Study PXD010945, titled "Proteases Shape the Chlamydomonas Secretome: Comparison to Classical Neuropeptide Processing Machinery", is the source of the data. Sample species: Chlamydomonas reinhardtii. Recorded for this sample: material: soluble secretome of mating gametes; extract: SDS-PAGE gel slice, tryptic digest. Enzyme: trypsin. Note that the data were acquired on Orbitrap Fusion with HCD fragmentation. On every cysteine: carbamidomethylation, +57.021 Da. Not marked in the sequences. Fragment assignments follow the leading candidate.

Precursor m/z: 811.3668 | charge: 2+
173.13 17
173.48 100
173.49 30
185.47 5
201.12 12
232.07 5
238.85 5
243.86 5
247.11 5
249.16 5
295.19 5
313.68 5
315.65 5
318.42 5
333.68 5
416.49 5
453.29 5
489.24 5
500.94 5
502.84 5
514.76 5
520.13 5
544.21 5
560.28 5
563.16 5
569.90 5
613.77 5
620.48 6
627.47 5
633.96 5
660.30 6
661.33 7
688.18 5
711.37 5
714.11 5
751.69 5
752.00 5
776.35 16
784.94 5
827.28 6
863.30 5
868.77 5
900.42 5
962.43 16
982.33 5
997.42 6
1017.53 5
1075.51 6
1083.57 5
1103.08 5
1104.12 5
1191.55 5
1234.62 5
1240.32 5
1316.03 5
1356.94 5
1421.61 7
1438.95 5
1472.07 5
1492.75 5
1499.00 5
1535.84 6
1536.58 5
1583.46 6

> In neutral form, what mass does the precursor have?
First m/z − 1.00728, then × 2: 1620.719 Da.

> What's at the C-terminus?
R, arginine.

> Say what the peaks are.
489.24 (y4+), 560.28 (y5+ +A), 661.33 (y6+ +T), 776.35 (y7+ +D), 962.43 (y8+ +W), 1075.51 (y9+ +I), 1421.61 (y12+ +ACD), 201.12 (b2+ +TV), 660.30 (b6+), 173.13 (a2+)

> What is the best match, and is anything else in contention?
TVACDIWDTAGQER (99%)

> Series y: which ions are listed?
y4, y5, y6, y7, y8, y9 and y12.

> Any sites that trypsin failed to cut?
None present.